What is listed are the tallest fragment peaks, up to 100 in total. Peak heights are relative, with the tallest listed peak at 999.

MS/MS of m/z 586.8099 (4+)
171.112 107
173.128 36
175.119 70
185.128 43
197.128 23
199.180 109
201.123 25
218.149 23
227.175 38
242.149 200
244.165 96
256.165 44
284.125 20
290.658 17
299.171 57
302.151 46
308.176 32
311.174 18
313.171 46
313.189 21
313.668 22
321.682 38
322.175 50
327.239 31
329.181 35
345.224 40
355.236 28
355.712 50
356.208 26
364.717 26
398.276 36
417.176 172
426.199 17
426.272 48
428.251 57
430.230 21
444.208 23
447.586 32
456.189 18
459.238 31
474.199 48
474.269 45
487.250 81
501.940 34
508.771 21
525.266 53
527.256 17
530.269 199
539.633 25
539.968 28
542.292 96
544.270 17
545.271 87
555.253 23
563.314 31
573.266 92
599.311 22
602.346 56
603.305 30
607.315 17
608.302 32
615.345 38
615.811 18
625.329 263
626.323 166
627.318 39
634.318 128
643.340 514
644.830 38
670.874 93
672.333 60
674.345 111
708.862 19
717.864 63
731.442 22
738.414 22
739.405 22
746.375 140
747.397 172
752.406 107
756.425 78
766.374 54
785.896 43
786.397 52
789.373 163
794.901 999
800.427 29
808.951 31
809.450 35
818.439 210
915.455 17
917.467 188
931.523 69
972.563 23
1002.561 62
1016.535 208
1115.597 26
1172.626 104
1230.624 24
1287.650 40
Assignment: KAEVNTIPGFDGVVKDAEEAVR, confident, 99%
Modifications: none
Monoisotopic mass: 2343.2070 Da
Mass error: +1.5 ppm
Intensity explained: 60%
Bonds covered: 18 of 21
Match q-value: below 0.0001
Protein match: Propionyl-CoA carboxylase alpha chain, mitochondrial (PCCA, P05165)
Residues: 186-207
Organism: Homo sapiens
Order taken from the database: K1-E3, A20-V21
Identified fragments:
171.112  AV internal
175.119  y1+
256.165  GVV internal
302.151  PGF internal
311.174  b3-H2O+
313.171  b6-H2O++
322.175  b6++
327.239  VVK internal
329.181  b3+
345.224  y3+
417.176  PGFD internal
428.251  b4+
444.208  EVNT internal
459.238  y8++
474.199  PGFDG internal
474.269  y4+
508.771  y9++
525.266  b5-NH3+
530.269  y15+++
542.292  b5+
573.266  PGFDGV internal
603.305  y5+
615.345  a6+
625.329  b6-H2O+
643.340  b6+
674.345  y6+
708.862  y13-H2O++
717.864  y13++
738.414  b7-H2O+
739.405  b7-NH3+
746.375  y14++
756.425  b7+
785.896  y15-H2O++
786.397  y15-H2O++ isotope
789.373  y7+
794.901  y15++
917.467  y8+
1016.535  y9+
1115.597  y10+
1172.626  y11+
1287.650  y12+

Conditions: Species listed for the study: Homo sapiens and Mus musculus. Proteolytic enzyme: trypsin. The instrument used was Q Exactive.